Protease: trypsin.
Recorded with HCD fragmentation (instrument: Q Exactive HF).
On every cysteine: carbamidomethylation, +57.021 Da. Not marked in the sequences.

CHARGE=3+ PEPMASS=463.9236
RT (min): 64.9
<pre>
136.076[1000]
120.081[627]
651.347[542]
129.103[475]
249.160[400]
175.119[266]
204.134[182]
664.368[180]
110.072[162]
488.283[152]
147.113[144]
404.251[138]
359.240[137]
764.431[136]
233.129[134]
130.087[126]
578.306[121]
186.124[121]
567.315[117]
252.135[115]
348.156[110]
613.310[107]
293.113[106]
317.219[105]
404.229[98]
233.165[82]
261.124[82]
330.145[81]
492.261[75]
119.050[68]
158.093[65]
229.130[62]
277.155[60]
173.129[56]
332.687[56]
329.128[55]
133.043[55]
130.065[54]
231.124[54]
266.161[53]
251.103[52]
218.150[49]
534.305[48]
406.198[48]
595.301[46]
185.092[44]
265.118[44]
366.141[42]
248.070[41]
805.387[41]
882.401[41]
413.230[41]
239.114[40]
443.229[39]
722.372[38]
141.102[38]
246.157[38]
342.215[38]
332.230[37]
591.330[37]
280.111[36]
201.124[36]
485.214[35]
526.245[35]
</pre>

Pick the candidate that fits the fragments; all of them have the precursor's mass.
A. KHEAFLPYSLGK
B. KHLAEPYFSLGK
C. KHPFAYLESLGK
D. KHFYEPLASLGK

A = KHEAFLPYSLGK.

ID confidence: 99%
Assigned peaks: 110.07 Imm-H; 120.08 Imm-F; 129.10 y1-18; 130.09 y1-17; 136.08 Imm-Y; 147.11 y1; 186.12 y2-18; 204.13 y2; 266.16 b2; 317.22 y3; 330.15 EAF-18 internal; 332.69 y6^2; 348.16 EAF internal; 404.25 y4; 485.21 HEAF internal; 567.32 y5; 595.30 b5-18; 613.31 b5; 664.37 y6
Apparently also in the isolation window: YLYEIAR (2+, m/z 464.25): 175.12 y1; 246.16 y2; 277.16 b2; 359.24 y3; 488.28 y4; 651.35 y5; 764.43 y6